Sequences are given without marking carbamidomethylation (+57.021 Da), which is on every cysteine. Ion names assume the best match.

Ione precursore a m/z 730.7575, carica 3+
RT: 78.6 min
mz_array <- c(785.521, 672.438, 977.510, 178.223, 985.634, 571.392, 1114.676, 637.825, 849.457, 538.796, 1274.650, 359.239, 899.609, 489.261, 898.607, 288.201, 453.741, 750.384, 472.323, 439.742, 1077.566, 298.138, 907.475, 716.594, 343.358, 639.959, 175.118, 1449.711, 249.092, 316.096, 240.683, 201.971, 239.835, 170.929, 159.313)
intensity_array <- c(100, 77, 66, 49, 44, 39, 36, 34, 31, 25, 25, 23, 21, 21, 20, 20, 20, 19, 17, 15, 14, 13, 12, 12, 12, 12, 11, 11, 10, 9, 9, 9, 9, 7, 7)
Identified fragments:
| m/z | ion |
|---|---|
| 175.118 | y1 |
| 288.201 | y2 |
| 359.239 | y3 |
| 472.323 | y4 |
| 571.392 | y5 |
| 672.438 | y6 |
| 785.521 | y7 |
| 898.607 | y8 |
| 985.634 | y9 |
| 1114.676 | y10 |
| 750.384 | b9 |
| 849.457 | b10 |
| 453.741 | b11++ |
| 977.510 | b12 |
| 489.261 | b12++ |
| 538.796 | b13++ |
| 1274.650 | b15-H2O |
| 637.825 | b15-H2O++ |
| 899.609 | y8 isotope |
Shortlist:
- GALGHSVGAVGAVESILTVLALR, near certain, 99%
Modifications: none
Formula: C97H168N28O29
Monoisotopic mass: 2189.2532 Da
Species: Mycolicibacterium smegmatis
Observed mass: 2189.251 Da
Order not fixed by the main ion series: G1-A9

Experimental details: Sample source (organism): Mycolicibacterium smegmatis. Experimental condition: material: cells; genotype: ApeB-FLAG; treatment: anhydrotetracycline induction; dose: 10 ng/mL anhydrotetracycline; time: stationary phase (24 h); medium: Middlebrook 7H9 with 0.2% glycerol and 0.05% Tween 80; extract: anti-FLAG immunoprecipitation eluate. The protease here was trypsin. Instrument and fragmentation method: Orbitrap Fusion Lumos, HCD.